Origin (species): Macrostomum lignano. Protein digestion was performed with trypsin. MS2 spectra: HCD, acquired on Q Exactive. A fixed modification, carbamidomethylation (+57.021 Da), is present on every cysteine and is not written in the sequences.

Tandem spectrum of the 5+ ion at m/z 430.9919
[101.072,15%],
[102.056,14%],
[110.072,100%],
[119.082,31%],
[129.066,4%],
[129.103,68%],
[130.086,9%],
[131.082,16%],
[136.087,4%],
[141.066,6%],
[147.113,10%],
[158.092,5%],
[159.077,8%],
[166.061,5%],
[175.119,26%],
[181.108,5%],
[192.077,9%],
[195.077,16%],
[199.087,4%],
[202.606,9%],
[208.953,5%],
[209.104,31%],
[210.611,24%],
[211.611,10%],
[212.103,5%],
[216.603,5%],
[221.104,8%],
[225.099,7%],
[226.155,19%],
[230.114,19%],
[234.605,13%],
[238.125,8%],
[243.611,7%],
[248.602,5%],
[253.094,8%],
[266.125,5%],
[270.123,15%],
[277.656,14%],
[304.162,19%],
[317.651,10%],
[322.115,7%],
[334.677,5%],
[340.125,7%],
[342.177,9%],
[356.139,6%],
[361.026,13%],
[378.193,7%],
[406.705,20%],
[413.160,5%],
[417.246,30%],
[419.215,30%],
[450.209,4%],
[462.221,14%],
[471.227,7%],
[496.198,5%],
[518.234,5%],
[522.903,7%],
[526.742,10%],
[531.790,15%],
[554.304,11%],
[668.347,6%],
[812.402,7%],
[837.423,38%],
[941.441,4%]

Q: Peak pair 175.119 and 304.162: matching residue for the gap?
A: gap=129.043; residue=glutamate (E); residue mass=129.043

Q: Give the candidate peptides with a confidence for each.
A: AHM[Oxidation]GTASDHSAQEGSNHLER, probability 99%

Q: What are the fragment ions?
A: [(175.119, "y(1)"), (304.162, "y(2)"), (417.246, "y(3)"), (554.304, "y(4)"), (277.656, "y(4)²⁺"), (668.347, "y(5)"), (334.677, "y(5)²⁺"), (378.193, "y(6)²⁺"), (812.402, "y(7)"), (406.705, "y(7)²⁺"), (941.441, "y(8)"), (471.227, "y(8)²⁺"), (522.903, "y(14)³⁺"), (209.104, "b(2)"), (356.139, "b(3)"), (413.160, "b(4)"), (158.092, "y(1)-NH3"), (462.221, "y(8)-H2O²⁺"), (526.742, "y(9)-NH3²⁺"), (450.209, "b(5)-CH4SO"), (496.198, "b(5)-H2O"), (248.602, "b(5)-H2O²⁺"), (181.108, "a(2)"), (212.103, "internal GTA-H2O"), (230.114, "internal GTA"), (322.115, "internal SDH-H2O"), (340.125, "internal SDH"), (101.072, "Q immonium"), (102.056, "E immonium"), (110.072, "H immonium")]

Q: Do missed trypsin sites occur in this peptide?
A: Count: 0.

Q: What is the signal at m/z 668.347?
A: m/z 668.347: y(5), the last 5 residues (NHLER), charge 1+.

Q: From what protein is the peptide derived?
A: WSC domain-containing protein (BOX15_Mlig032065g1, A0A267G580), residues 406 to 425 (other genes whose proteins hold it: 1).